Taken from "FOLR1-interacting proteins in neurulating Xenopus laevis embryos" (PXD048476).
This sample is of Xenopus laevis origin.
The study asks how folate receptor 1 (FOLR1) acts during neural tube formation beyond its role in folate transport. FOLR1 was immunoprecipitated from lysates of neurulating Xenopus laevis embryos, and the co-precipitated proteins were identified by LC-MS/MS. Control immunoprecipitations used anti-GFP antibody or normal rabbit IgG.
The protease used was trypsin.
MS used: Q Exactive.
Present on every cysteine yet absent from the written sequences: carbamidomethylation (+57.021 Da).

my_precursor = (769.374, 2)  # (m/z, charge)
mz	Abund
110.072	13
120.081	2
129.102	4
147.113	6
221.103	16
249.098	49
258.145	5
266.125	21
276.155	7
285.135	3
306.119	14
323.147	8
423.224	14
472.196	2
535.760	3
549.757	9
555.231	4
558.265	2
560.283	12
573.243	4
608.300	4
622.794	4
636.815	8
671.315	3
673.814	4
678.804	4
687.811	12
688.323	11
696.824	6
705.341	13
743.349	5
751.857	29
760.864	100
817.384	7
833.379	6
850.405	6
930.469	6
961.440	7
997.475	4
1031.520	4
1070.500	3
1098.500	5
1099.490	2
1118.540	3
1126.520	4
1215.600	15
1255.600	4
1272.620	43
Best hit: QHGPSTLEQHFEK (confidence 99%)
Chemical formula: C67H100N20O22
Calculated monoisotopic mass: 1536.7321 Da
Explained intensity: 82%
Observed mass: 1536.733 Da
Peak annotations: 760.86 -> precursor-NH3++, 249.10 -> b2-NH3, 1272.62 -> y11, 266.13 -> b2, 1215.60 -> y10, 306.12 -> b3-NH3, 423.22 -> y3, 110.07 -> immonium H, 705.34 -> y12++, 560.28 -> y4, 687.81 -> b12-NH3++, 549.76 -> b10-NH3++, 323.15 -> b3, 636.82 -> y11++, 817.38 -> y6, 276.16 -> y2, 961.44 -> b9-NH3, 696.82 -> y12-NH3++, 930.47 -> y7, 147.11 -> y1, 850.41 -> b8, 833.38 -> b8-NH3, 258.15 -> y2-H2O, 1098.50 -> b10-NH3, 129.10 -> y1-H2O, 622.79 -> b11-H2O++, 1031.52 -> y8, 1255.60 -> y11-NH3, 608.30 -> y10++, 1118.54 -> y9, 671.32 -> y5-NH3, 285.14 -> HF internal, 558.27 -> b10++, 120.08 -> immonium F